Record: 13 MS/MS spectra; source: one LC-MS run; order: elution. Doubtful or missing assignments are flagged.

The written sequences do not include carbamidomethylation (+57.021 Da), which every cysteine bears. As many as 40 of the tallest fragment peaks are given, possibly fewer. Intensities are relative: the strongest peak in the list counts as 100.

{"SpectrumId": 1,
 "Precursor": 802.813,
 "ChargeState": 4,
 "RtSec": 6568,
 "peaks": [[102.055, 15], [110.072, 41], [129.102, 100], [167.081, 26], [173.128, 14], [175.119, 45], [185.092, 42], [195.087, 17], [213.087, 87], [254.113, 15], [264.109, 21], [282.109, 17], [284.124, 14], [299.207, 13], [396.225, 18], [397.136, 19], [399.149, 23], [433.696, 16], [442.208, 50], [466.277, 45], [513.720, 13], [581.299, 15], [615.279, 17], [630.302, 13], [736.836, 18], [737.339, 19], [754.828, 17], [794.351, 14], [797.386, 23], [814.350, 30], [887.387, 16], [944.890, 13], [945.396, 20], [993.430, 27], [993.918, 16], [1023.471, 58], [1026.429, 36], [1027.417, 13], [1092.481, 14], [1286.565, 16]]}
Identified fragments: 175.12 = y1, 466.28 = y3, 581.30 = y4, 1023.47 = y8, 299.21 = b3, 630.30 = b6, 615.28 = y10-H3PO4++, 1286.57 = y11-H3PO4, 736.84 = y13-H3PO4++, 794.35 = y14-H3PO4++, 887.39 = y16-H3PO4++, 993.43 = y18-H3PO4++, 396.23 = b4-NH3, 814.35 = b8-H3PO4, 1026.43 = b10-H3PO4, 513.72 = b10-H3PO4++, 185.09 = internal-PD-CO, 195.09 = internal-GH, 213.09 = internal-PD, 284.12 = internal-PDA, 399.15 = internal-DPDA, 102.06 = Imm-E, 110.07 = Imm-H, 737.34 = y13-H3PO4++ 13C
Rank 1: KGLNGCDS(+79.97)PDPDADDSVGHS(+79.97)PESEDKYR with an M+1 precursor 99%

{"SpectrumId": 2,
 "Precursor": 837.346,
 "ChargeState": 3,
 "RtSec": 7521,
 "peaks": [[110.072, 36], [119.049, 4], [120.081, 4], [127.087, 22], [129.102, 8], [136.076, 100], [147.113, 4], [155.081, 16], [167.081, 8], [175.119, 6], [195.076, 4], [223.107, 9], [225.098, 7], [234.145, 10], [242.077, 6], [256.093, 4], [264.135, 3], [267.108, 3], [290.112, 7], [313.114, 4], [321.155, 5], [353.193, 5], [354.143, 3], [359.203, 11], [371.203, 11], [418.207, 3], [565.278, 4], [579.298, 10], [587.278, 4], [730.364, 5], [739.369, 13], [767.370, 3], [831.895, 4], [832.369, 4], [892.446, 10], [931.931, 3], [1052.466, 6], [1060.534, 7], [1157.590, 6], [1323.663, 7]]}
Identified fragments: 147.11 = y1, 234.15 = y2, 371.20 = y3, 587.28 = y5, 767.37 = y12++, 831.90 = y13++, 931.93 = y15++, 129.10 = y1-H2O, 353.19 = y3-H2O, 1052.47 = y18-H3PO4++, 290.11 = b3-H2O, 225.10 = internal-HS, 267.11 = internal-EH, 354.14 = internal-SEH, 110.07 = Imm-H, 136.08 = Imm-Y
Rank 1: GSYGS(+79.97)DAEEEEYRQQLSEHSK with an M+1 precursor 80% / GS(+79.97)YGSDAEEEEYRQQLSEHSK with an M+1 precursor 10%

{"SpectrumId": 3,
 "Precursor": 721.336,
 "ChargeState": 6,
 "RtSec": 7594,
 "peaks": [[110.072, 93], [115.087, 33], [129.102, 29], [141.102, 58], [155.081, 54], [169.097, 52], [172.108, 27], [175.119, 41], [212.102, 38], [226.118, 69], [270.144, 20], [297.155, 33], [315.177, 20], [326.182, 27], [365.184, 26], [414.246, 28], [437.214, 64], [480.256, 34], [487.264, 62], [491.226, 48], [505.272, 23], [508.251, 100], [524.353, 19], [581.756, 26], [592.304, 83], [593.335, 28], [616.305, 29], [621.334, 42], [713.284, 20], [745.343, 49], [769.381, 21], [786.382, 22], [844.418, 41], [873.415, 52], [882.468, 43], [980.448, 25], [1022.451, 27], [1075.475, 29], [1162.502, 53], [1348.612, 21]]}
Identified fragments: 175.12 = y1, 505.27 = y5, 592.30 = y6, 365.18 = y7++, 786.38 = y8, 873.42 = y9, 437.21 = y9++, 1075.48 = y11, 1162.50 = y12, 581.76 = y12++, 1348.61 = y14, 129.10 = b2++, 713.28 = b6, 980.45 = b9, 315.18 = y3-H2O, 487.26 = y5-H2O, 769.38 = b8-H3PO4, 882.47 = b9-H3PO4, 141.10 = internal-PA-CO, 155.08 = internal-PG, 169.10 = internal-PA, 212.10 = internal-PGG, 226.12 = internal-PQ, 270.14 = internal-PAT, 297.16 = internal-PQA, 508.25 = internal-PGGPQA, 110.07 = Imm-H
Rank 1: KKS(+79.97)SSDPGIPGGPQAIPATNSPDHSDHTLSVSSDSGHSTASAR with an M+2 precursor 90%

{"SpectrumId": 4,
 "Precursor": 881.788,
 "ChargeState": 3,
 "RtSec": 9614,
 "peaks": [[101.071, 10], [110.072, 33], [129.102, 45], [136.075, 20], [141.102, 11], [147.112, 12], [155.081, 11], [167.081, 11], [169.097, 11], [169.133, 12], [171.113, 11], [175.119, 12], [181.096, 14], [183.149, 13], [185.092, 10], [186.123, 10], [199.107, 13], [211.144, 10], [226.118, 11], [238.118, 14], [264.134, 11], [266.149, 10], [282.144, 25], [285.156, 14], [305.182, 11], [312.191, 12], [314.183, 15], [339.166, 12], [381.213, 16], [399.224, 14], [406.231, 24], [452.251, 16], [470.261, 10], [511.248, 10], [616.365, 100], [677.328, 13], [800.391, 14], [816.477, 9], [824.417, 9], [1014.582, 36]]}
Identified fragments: 147.11 = y1, 305.18 = y3, 406.23 = y4, 616.37 = y6, 816.48 = y8, 1014.58 = y10, 186.12 = b2, 314.18 = b4, 824.42 = b10, 129.10 = y1-H2O, 169.10 = b2-NH3, 226.12 = b3-NH3, 266.15 = internal-APP, 312.19 = internal-PIT, 399.22 = internal-PTTV, 470.26 = internal-PGTTL, 511.25 = internal-PPAGTS
Rank 1: GKGAPPAGTSPS(+79.97)PGTTLAPTTVPITSAK with an M+1 precursor 55% / GKGAPPAGTSPSPGTT(+79.97)LAPTTVPITSAK with an M+1 precursor 15% / GKGAPPAGTS(+79.97)PSPGTTLAPTTVPITSAK with an M+1 precursor 10% / GKGAPPAGTSPSPGT(+79.97)TLAPTTVPITSAK with an M+1 precursor 5%

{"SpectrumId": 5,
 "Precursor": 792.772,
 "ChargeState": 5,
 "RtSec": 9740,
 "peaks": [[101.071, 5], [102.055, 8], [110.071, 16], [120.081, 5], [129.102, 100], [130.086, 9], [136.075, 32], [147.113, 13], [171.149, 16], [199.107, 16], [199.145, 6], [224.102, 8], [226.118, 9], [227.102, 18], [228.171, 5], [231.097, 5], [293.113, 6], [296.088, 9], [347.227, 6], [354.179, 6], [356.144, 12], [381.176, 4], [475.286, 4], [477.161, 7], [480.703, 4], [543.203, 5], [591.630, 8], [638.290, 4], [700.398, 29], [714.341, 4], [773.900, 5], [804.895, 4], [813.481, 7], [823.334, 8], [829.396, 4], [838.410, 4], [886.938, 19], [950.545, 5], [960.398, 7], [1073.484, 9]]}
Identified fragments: 147.11 = y1, 347.23 = y3, 475.29 = y4, 700.40 = y6, 813.48 = y7, 950.55 = y8, 773.90 = y13++, 838.41 = y14++, 886.94 = y15++, 591.63 = y15+++, 199.15 = b2, 714.34 = b13++, 129.10 = y1-H2O, 130.09 = y1-NH3, 829.40 = y14-H2O++, 171.15 = a2, 199.11 = internal-PE-CO, 226.12 = internal-PQ, 227.10 = internal-PE, 228.17 = internal-VK, 231.10 = internal-ET, 293.11 = internal-YE, 354.18 = internal-PQQ, 356.14 = internal-PEE, 543.20 = internal-PESND, 101.07 = Imm-Q, 102.06 = Imm-E, 110.07 = Imm-H, 136.08 = Imm-Y
Rank 1: VVKPESNDKETEAAYES(+79.97)DIPEELCGHHLPQQSLK with an M+2 precursor 45% / VVKPES(+79.97)NDKETEAAYESDIPEELCGHHLPQQSLK with an M+2 precursor 20% / VVKPESNDKETEAAY(+79.97)ESDIPEELCGHHLPQQSLK with an M+2 precursor 10% / VVKPESNDKET(+79.97)EAAYESDIPEELCGHHLPQQSLK with an M+2 precursor 10%

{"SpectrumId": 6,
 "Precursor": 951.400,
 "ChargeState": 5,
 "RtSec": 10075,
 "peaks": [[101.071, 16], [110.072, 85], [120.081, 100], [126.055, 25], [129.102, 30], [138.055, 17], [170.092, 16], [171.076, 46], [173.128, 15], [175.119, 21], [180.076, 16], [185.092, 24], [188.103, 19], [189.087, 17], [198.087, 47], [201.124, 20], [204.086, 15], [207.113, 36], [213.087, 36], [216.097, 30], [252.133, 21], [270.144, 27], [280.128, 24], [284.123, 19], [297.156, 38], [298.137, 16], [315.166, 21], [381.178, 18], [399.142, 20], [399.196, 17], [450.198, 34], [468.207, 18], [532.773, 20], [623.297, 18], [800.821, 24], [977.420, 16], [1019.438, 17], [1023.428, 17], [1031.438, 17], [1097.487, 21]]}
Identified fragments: 175.12 = y1, 623.30 = y5, 532.77 = y8++, 216.10 = b2, 315.17 = b3, 198.09 = b2-H2O, 297.16 = b3-H2O, 298.14 = b3-NH3, 1031.44 = b10-NH3, 101.07 = a1, 188.10 = a2, 171.08 = internal-TS-H2O, 173.13 = internal-VT-CO, 185.09 = internal-PD-CO, 189.09 = internal-TS, 201.12 = internal-VT, 213.09 = internal-PD, 284.12 = internal-PDA, 110.07 = Imm-H, 120.08 = Imm-F
Rank 1: QSVTSFPDADAFHHQVHDDDLLS(+79.97)S(+79.97)SEEECKDRERPMYGR with an M+2 precursor 10% / QSVTSFPDADAFHHQVHDDDLLS(+79.97)SS(+79.97)EEECKDRERPMYGR with an M+2 precursor 10% / QSVTSFPDADAFHHQVHDDDLLSS(+79.97)S(+79.97)EEECKDRERPMYGR with an M+2 precursor 10% / QSVTS(+79.97)FPDADAFHHQVHDDDLLSSS(+79.97)EEECKDRERPMYGR with an M+2 precursor 5%

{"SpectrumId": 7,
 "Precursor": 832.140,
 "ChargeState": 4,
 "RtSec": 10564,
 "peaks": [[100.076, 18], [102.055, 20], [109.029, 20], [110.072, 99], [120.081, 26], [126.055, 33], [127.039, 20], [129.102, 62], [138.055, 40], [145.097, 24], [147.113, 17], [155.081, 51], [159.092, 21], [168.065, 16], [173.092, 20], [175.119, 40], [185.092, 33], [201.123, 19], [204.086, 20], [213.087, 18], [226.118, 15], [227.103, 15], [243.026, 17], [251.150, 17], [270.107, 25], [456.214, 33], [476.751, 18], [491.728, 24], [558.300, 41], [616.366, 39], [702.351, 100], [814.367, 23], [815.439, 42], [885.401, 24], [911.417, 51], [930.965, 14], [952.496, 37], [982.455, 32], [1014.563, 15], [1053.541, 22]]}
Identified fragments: 175.12 = y1, 558.30 = y5, 702.35 = y7, 815.44 = y8, 952.50 = y9, 476.75 = y9++, 1053.54 = y10, 173.09 = b2, 930.97 = y18-H3PO4++, 155.08 = b2-H2O, 270.11 = b3-H2O, 145.10 = a2, 185.09 = internal-SP, 213.09 = internal-DP, 227.10 = internal-PE, 251.15 = internal-HL, 102.06 = Imm-E, 110.07 = Imm-H, 159.09 = Imm-W
Rank 1: ATDPPESTRQDAPPWGS(+79.97)GVELTHLGSPSAQR with an M+1 precursor 35% / ATDPPES(+79.97)TRQDAPPWGSGVELTHLGSPSAQR with an M+1 precursor 30% / ATDPPEST(+79.97)RQDAPPWGSGVELTHLGSPSAQR with an M+1 precursor 15% / AT(+79.97)DPPESTRQDAPPWGSGVELTHLGSPSAQR with an M+1 precursor 5%

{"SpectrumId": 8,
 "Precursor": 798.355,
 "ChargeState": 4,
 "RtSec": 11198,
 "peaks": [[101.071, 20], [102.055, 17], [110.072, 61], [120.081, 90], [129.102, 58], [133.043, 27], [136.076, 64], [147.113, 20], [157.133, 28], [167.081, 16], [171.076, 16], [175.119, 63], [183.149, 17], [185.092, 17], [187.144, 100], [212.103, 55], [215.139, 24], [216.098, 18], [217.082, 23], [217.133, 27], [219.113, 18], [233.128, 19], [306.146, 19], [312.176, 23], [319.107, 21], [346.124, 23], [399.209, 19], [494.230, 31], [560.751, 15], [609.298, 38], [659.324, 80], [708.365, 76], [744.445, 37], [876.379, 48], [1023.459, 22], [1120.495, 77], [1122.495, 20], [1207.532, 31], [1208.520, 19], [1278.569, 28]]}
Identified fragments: 175.12 = y1, 312.18 = y2, 399.21 = y3, 659.32 = y5, 876.38 = y7, 1023.46 = y8, 1120.50 = y9, 560.75 = y9++, 1207.53 = y10, 1278.57 = y11, 215.14 = b2, 609.30 = b6-H3PO4, 708.37 = b7-H3PO4, 187.14 = a2, 167.08 = internal-SP-H2O, 185.09 = internal-SP, 212.10 = internal-PN, 216.10 = internal-SGA, 219.11 = internal-AF, 306.15 = internal-SAF, 319.11 = internal-CSA, 110.07 = Imm-H, 120.08 = Imm-F, 133.04 = Imm-C(cam), 136.08 = Imm-Y
Rank 1: TLSTHS(+79.97)VPNISGATCSAFASPFGCPYSHR with an M+1 precursor 35% / TLS(+79.97)THSVPNISGATCSAFASPFGCPYSHR with an M+1 precursor 20% / TLST(+79.97)HSVPNISGATCSAFASPFGCPYSHR with an M+1 precursor 10% / TLSTHSVPNIS(+79.97)GATCSAFASPFGCPYSHR with an M+1 precursor 10%

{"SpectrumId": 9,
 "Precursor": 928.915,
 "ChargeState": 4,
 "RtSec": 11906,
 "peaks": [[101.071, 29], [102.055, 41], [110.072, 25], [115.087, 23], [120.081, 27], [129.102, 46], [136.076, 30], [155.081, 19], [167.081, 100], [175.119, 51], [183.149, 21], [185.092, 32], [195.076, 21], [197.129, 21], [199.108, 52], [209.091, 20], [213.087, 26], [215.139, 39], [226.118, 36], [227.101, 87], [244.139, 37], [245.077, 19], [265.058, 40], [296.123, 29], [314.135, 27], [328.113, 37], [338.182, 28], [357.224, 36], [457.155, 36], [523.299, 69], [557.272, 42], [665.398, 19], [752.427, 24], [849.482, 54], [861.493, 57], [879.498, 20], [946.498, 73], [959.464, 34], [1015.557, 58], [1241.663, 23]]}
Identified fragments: 175.12 = y1, 338.18 = y2, 665.40 = y5, 752.43 = y6, 849.48 = y7, 557.27 = y9++, 244.14 = b2, 357.22 = b3, 959.46 = b8, 1015.56 = y9-H3PO4, 1241.66 = y11-H3PO4, 523.30 = b5-H3PO4, 861.49 = b8-H3PO4, 296.12 = internal-TPD-H2O, 314.14 = internal-TPD, 328.11 = internal-PDD, 457.16 = internal-PDDE, 101.07 = Imm-Q, 102.06 = Imm-E, 136.08 = Imm-Y
Rank 1: SRIPS(+79.97)PLQPEMQGTPDDEPSEPEPS(+79.97)PSTLIYR with an M+2 precursor 85%

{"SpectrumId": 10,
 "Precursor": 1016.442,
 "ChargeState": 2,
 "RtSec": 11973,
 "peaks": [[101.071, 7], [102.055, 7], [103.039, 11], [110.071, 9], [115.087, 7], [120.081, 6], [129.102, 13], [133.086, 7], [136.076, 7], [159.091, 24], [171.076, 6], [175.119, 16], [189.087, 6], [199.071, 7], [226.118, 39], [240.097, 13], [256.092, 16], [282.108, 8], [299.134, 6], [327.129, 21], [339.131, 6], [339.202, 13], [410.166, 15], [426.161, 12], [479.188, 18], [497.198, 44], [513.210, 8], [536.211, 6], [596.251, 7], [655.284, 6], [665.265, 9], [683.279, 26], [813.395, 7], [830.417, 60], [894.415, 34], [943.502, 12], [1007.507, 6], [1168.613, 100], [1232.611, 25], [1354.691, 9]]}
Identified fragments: 175.12 = y1, 894.42 = y8, 1007.51 = y9, 1232.61 = y11, 189.09 = b2, 830.42 = y8-CH4SO, 943.50 = y9-CH4SO, 1168.61 = y11-CH4SO, 1354.69 = y12-CH4SO, 171.08 = b2-H2O, 101.07 = Imm-Q, 102.06 = Imm-E, 159.09 = Imm-W
Rank 1: STS(+79.97)EGAWPQLPSGLSM(+15.99)MR with an M+1 precursor 25% / STS(+79.97)EGAWPQLPSGLSMM(+15.99)R with an M+1 precursor 25% / S(+79.97)TSEGAWPQLPSGLSM(+15.99)MR with an M+1 precursor 20%

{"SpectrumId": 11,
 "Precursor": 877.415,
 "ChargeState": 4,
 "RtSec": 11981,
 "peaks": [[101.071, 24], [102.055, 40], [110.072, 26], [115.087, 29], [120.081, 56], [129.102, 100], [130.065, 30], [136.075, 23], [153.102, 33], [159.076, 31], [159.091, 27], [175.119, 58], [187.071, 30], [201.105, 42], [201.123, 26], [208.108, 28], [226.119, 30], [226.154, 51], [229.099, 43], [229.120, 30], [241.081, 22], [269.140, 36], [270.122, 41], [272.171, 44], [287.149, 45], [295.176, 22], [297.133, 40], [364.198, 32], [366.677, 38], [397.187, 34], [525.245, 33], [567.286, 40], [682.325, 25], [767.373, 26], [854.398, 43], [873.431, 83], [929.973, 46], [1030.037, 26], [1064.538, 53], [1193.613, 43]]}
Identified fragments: 175.12 = y1, 567.29 = y5, 767.37 = y7, 854.40 = y8, 1064.54 = y10, 873.43 = y18-H3PO4++, 929.97 = y19-H3PO4++, 1030.04 = y21-H3PO4++, 1193.61 = y24-H3PO4++, 297.13 = b2-H2O, 397.19 = b3-NH3, 525.25 = b4-H2O, 101.07 = a1, 287.15 = a2, 159.08 = internal-TG, 201.11 = internal-PM-CO, 201.12 = internal-SL, 226.15 = internal-PK, 229.10 = internal-PM, 229.12 = internal-VE, 102.06 = Imm-E, 120.08 = Imm-F, 159.09 = Imm-W
Rank 1: QWVESS(+79.97)PKPMVSLLGSGRPTGS(+79.97)PLSAEFSGTR with an M+1 precursor 50% / QWVESS(+79.97)PKPMVSLLGS(+79.97)GRPTGSPLSAEFSGTR with an M+1 precursor 15% / QWVES(+79.97)SPKPMVSLLGSGRPTGS(+79.97)PLSAEFSGTR with an M+1 precursor 10% / QWVESS(+79.97)PKPMVSLLGSGRPT(+79.97)GSPLSAEFSGTR with an M+1 precursor 5%

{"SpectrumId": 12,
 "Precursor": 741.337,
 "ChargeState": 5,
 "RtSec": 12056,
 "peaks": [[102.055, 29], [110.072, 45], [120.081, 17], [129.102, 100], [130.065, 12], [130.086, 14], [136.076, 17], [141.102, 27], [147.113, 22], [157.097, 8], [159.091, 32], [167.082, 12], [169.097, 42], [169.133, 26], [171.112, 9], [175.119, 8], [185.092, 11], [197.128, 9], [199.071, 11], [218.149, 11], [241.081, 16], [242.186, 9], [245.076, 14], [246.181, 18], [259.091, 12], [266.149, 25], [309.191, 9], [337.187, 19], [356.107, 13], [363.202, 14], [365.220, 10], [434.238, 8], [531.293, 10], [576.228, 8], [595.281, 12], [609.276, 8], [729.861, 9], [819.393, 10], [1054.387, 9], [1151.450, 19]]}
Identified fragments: 147.11 = y1, 218.15 = y2, 1054.39 = y9, 1151.45 = y10, 576.23 = y10++, 819.39 = b7, 129.10 = y1-H2O, 130.09 = y1-NH3, 102.06 = Imm-E, 120.08 = Imm-F, 159.09 = Imm-W
Rank 1: KAEDLDFWLSTT(+79.97)PPPAPAPAPAPVPSTDECEDAK with an M+2 precursor 30% / KAEDLDFWLS(+79.97)TTPPPAPAPAPAPVPSTDECEDAK with an M+2 precursor 20% / KAEDLDFWLST(+79.97)TPPPAPAPAPAPVPSTDECEDAK with an M+2 precursor 10%

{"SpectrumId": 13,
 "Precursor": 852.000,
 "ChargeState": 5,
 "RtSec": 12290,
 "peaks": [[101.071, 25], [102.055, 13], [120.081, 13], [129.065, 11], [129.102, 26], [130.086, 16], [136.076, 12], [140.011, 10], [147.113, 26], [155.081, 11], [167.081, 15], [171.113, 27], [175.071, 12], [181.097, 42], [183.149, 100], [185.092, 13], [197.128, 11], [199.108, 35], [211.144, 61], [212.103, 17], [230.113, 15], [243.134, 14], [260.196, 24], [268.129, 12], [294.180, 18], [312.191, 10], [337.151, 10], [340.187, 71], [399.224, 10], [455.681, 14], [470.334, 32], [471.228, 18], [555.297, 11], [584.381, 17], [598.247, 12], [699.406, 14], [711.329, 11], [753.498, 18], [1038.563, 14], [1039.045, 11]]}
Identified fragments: none
Rank 1: unassigned

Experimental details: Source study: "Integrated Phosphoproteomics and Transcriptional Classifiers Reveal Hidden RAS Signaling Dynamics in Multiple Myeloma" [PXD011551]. Sample source (organism): Homo sapiens. Conditions of this sample: health: multiple myeloma; strain: MM.1S; extract: phosphopeptide enrichment (Fe3+-IMAC). The peptides come from proteins digested with trypsin. Fragmentation was carried out by HCD, with Q Exactive Plus as the instrument.